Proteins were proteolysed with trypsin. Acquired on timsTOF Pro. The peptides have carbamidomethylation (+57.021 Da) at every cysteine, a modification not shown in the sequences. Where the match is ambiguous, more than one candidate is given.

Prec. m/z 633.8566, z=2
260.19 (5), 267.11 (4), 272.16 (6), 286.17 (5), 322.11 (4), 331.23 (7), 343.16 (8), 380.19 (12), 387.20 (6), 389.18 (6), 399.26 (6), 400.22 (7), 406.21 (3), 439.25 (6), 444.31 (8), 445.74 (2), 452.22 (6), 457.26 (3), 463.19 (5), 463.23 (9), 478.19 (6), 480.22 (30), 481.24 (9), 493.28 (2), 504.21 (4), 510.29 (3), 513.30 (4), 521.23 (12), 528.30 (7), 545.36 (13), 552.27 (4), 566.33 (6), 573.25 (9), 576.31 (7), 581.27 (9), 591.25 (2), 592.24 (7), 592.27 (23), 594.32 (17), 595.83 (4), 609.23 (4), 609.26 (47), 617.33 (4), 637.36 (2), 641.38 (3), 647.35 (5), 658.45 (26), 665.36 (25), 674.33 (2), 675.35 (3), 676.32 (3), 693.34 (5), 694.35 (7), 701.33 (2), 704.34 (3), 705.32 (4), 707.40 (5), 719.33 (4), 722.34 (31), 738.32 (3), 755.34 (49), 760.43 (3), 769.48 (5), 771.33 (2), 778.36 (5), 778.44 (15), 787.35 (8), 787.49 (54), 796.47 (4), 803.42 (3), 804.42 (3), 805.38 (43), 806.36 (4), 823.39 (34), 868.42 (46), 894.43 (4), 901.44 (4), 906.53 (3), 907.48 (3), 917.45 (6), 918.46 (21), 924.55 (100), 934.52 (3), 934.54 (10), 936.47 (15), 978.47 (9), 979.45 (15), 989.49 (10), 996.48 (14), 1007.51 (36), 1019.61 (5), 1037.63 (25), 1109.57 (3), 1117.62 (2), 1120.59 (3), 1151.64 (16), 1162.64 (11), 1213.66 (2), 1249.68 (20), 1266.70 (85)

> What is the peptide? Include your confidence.
#1 NDIHEITLALK (prob. 0.99)

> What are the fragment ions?
260.19 [y2], 331.23 [y3], 444.31 [y4], 545.36 [y5], 658.45 [y6], 787.49 [y7], 924.55 [y8], 1037.63 [y9], 343.16 [b3], 480.22 [b4], 609.26 [b5], 722.34 [b6], 823.39 [b7], 936.47 [b8], 1007.51 [b9], 1120.59 [b10], 769.48 [y7-H2O], 906.53 [y8-H2O], 1019.61 [y9-H2O], 463.19 [b4-NH3], 591.25 [b5-H2O], 592.24 [b5-NH3], 705.32 [b6-NH3], 805.38 [b7-H2O], 806.36 [b7-NH3], 918.46 [b8-H2O], 989.49 [b9-H2O], 452.22 [a4], 581.27 [a5], 694.35 [a6], 1266.70 [precursor], 267.11 [HE internal], 286.17 [TLA internal], 380.19 [IHE internal], 399.26 [ITLA internal], 457.26 [EITL internal], 481.24 [HEIT internal], 493.28 [IHEI internal]
Another precursor seems to contribute: SALQLYADQMK, charge 2, m/z 634.32; its peaks: 272.16 [b3], 400.22 [b4], 406.21 [y3], 513.30 [b5], 521.23 [y4], 592.27 [y5], 755.34 [y6], 868.42 [y7], 996.48 [y8]